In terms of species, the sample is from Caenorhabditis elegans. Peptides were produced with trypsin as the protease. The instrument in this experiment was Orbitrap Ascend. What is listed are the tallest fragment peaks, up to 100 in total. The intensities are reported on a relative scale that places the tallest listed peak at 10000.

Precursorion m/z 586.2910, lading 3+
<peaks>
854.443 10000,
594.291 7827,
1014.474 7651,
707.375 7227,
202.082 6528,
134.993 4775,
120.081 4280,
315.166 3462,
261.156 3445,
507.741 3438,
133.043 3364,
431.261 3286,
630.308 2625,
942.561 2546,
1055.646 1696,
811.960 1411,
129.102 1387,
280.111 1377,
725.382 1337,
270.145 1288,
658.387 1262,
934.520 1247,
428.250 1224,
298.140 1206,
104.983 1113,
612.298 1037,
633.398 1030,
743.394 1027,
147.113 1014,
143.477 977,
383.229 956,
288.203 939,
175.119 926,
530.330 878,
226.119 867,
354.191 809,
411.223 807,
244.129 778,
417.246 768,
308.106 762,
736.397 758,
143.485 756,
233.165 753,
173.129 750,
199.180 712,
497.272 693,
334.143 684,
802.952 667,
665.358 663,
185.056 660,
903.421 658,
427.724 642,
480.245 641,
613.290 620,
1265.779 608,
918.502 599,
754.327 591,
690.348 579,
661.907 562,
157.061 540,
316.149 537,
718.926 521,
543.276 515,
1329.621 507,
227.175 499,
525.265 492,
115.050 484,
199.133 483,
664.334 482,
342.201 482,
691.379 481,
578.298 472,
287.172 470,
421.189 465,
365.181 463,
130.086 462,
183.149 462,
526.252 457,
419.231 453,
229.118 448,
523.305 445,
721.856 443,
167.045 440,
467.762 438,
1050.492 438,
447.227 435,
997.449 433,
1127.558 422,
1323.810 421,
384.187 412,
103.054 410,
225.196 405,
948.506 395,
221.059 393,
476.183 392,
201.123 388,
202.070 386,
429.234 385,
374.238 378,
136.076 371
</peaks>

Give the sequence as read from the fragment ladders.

The precursor is at m/z 586.2910, its charge is 3+, and its neutral mass is 1755.851 Da.

Starting from water plus a proton (19.018), the y series reads from the C-terminus:
y1 147.113: +128.095 = K
y2 261.156: +114.043 = N
y3 374.238: +113.082 = L/I
y4 431.261: +57.023 = G
y5 594.291: +163.030 = M(+31.99)
y6 707.375: +113.084 = L/I
y7 854.443: +147.068 = F
y8 1014.474: +160.031 = C(+57.02)
y9 1127.558: +113.084 = L/I
y11 1329.621: +202.063 = possibly A + M, or D + S
From the end of the y ladder to the whole peptide (MH+): 427.24 = a stretch that the mass alone does not identify

b ions: N-terminus first, starting mass one proton (1.007):
b2 202.082: +201.075 = possibly N + S
b3 315.166: +113.084 = L/I
b4 428.250: +113.084 = L/I
b5 543.276: +115.026 = D
b6 630.308: +87.032 = S
b7 743.394: +113.086 = L/I
b8 903.421: +160.027 = C(+57.02)
b9 1050.492: +147.071 = F

What the steps support is {201.075}LLDSLC(+57.02)FLM(+31.99)GLNK; they leave the rest open. Each L may be isoleucine.

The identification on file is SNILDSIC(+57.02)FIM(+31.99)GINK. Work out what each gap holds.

- SN: calculated 201.075, observed 201.075
Its calculated mass is 1755.854 Da, and the precursor gives 1755.851.

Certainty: 90%
Fragment ions:
120.081  immonium F
129.102  y1-H2O
130.086  y1-NH3
133.043  immonium C(cam)
147.113  y1
173.129  int. SI-CO
185.056  b2-NH3
199.180  int. IL-CO
201.123  int. SI
202.082  b2
221.059  int. M(+31.99)G
227.175  int. IL
229.118  int. LD
244.129  y2-NH3
261.156  y2
280.111  int. C(+57.02)F-CO
287.172  a3
298.140  b3-NH3
308.106  int. C(+57.02)F
315.166  b3
316.149  int. LDS
334.143  int. IM(+31.99)G
342.201  int. ILD
354.191  y6++
374.238  y3
411.223  b4-NH3
421.189  int. IC(+57.02)F
427.724  y7++
428.250  b4
429.234  int. ILDS
431.261  y4
447.227  int. IM(+31.99)GI
476.183  int. DSIC(+57.02)
507.741  y8++
525.265  b5-H2O
526.252  b5-NH3
543.276  b5
594.291  y5
612.298  b6-H2O
630.308  b6
690.348  y6-NH3
707.375  y6
721.856  y12++
725.382  b7-H2O
743.394  b7
854.443  y7
903.421  b8
997.449  y8-NH3
1014.474  y8
1050.492  b9
1127.558  y9
1329.621  y11